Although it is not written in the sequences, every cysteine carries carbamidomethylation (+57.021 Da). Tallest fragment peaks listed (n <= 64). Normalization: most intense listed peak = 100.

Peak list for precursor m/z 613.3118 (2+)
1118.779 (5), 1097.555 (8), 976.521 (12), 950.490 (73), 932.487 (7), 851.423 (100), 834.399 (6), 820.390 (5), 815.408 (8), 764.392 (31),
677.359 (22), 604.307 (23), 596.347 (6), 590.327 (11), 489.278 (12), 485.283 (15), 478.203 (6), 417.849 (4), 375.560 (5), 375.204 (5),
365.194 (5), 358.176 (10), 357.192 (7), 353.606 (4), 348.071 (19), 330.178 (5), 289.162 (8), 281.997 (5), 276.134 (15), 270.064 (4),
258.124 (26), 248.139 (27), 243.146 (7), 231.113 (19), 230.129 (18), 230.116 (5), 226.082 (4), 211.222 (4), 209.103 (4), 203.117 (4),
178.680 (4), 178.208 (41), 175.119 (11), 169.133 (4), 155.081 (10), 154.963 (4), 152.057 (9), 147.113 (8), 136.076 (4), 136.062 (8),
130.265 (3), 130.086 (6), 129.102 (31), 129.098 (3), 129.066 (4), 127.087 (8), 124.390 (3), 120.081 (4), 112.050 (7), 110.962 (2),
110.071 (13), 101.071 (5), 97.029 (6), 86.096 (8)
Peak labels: 147.113 is y1 +K, 489.278 is y4 +NLN[Deamidated], 764.392 is y6 +KM[Oxidation], 375.204 is b3 +FLN, 590.327 is b5 +SK, 851.423 is b7 +M[Oxidation]N, 129.102 is y1-H2O, 130.086 is y1-NH3, 243.146 is b2-H2O, 357.192 is b3-H2O, 358.176 is b3-NH3, 834.399 is b7-NH3, 604.307 is precursor-H2O++, 330.178 is internal NSK, 86.096 is immonium L/I, 120.081 is immonium F
Sequence: FLNSKM[Oxidation]NLN[Deamidated]K (tentative, 50%); FLNSKM[Oxidation]N[Deamidated]LNK (tentative, 40%)
Precursor neutral mass: 1224.609 Da

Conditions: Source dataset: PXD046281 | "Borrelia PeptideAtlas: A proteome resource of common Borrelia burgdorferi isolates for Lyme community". Material from Borreliella burgdorferi was analysed. The sample: run type: fraction series; strain: B31-5A4; extract: total proteome, high pH reversed-phase fractionation; fraction: fraction 2.